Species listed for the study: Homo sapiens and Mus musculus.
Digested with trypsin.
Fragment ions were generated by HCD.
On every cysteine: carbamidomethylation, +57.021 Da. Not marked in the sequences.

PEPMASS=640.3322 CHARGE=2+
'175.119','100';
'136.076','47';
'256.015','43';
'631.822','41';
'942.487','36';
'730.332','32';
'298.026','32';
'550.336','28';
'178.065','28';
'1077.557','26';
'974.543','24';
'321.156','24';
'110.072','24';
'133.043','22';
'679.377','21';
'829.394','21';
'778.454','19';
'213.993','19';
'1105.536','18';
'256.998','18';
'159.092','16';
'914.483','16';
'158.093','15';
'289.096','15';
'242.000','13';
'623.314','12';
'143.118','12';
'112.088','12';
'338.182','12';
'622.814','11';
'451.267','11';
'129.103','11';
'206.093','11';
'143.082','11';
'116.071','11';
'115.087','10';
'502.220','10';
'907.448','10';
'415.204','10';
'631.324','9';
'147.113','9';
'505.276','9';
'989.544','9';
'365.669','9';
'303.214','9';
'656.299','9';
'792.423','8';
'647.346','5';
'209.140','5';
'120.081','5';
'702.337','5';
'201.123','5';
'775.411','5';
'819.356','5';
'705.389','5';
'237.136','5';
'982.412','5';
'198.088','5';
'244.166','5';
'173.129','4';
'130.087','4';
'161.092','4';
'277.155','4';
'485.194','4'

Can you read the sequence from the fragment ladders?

The precursor has m/z 640.3322 and charge 2+, which gives a neutral mass of 1278.650 Da.

y ions read from the C-terminal end; the starting point is water plus a proton (19.018):
y1 175.119: +156.101 = R
y2 338.182: +163.063 = Y
y3 451.267: +113.085 = L/I
y4 550.336: +99.069 = V
y5 679.377: +129.041 = E
y6 778.454: +99.077 = V
What remains between the final y ion and the whole peptide (MH+)? 501.20 = unidentified residues

The b ladder begins at 1.007 (a proton) and is read from the N-terminus:
b2 289.096: +288.089 = tentatively C(+57.02) + Q, order unknown
b4 502.220: +213.124 = tentatively G + R, or N + V, order unknown
b6 730.332: +228.112 = tentatively D + L/I, or E + V, or M + P, order unknown
b7 829.394: +99.062 = V
b8 942.487: +113.093 = L/I
Gap from the last b ion to MH+ - H2O: 319.16 = tentatively R + Y, order unknown

Combined: [288.089 Da][213.124 Da]VEVLYR. These steps give only the mass of each gap. L stands for leucine or isoleucine, which have the same mass.

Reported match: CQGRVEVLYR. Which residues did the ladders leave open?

288.089: C(+57.02)Q, 288.089 by calculation
213.124: GR, 213.123 by calculation
Its calculated mass is 1278.650 Da, and the precursor gives 1278.650.

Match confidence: almost certain
Annotated peaks:
  112.088 R-NH3 immonium
  133.043 a1
  136.076 Y immonium
  158.093 y1-NH3
  175.119 y1
  277.155 int LY
  289.096 b2
  321.156 y2-NH3
  338.182 y2
  365.669 b6^2
  415.204 b7^2
  451.267 y3
  485.194 b4-NH3
  502.220 b4
  550.336 y4
  631.324 p-H2O^2
  631.822 p-NH3^2
  679.377 y5
  702.337 a6
  730.332 b6
  778.454 y6
  829.394 b7
  914.483 a8
  942.487 b8
  974.543 y8-NH3